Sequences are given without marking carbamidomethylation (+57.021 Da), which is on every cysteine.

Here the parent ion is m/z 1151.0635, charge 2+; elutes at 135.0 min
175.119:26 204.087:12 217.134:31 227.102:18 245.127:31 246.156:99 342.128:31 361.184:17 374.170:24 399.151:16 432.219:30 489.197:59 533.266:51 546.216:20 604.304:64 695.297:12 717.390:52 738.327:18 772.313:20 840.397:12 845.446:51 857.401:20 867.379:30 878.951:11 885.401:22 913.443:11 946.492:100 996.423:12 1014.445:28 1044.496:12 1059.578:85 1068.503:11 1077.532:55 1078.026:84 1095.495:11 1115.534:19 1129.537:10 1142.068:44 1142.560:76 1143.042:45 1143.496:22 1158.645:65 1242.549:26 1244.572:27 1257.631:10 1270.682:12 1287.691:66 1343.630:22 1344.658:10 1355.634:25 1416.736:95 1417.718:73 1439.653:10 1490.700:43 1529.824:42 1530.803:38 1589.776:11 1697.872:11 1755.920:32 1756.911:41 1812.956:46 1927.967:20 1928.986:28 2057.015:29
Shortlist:
1. FPEDGPELEEVLTQLATADAR (0.99)
Precursor error: -2.1 ppm | Cleavages seen: 19 of 20 | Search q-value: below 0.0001 | Order taken from the database: P6-E7
Annotation:
| m/z | ion |
|---|---|
| 175.12 | y1 |
| 217.13 | a2 |
| 227.10 | internal PE |
| 245.13 | b2 |
| 246.16 | y2 |
| 342.13 | internal PED |
| 361.18 | y3 |
| 374.17 | b3 |
| 399.15 | internal PEDG |
| 432.22 | y4 |
| 489.20 | b4 |
| 533.27 | y5 |
| 546.22 | b5 |
| 604.30 | y6 |
| 717.39 | y7 |
| 772.31 | b7 |
| 845.45 | y8 |
| 857.40 | a8 |
| 867.38 | b8-H2O |
| 885.40 | b8 |
| 946.49 | y9 |
| 996.42 | b9-H2O |
| 1014.45 | b9 |
| 1059.58 | y10 |
| 1077.53 | y20++ |
| 1078.03 | y20++ 13C |
| 1142.07 | parent-H2O++ |
| 1142.56 | parent-NH3++ |
| 1143.50 | b10 |
| 1158.65 | y11 |
| 1242.55 | b11 |
| 1287.69 | y12 |
| 1355.63 | b12 |
| 1416.74 | y13 |
| 1529.82 | y14 |
| 1755.92 | y16 |
| 1756.91 | y16 13C |
| 1927.97 | y18 |
| 1928.99 | y18 13C |
| 2057.02 | y19 |

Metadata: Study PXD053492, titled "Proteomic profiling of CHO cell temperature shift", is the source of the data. organism=Cricetulus griseus. Conditions of this sample: strain: CHO-K1 (monoclonal antibody producing); material: cells; medium: SFM-II; treatment: temperature shift to 31 °C. The proteins were cleaved with trypsin. Instrument used: Orbitrap Eclipse. Fragmentation used: HCD.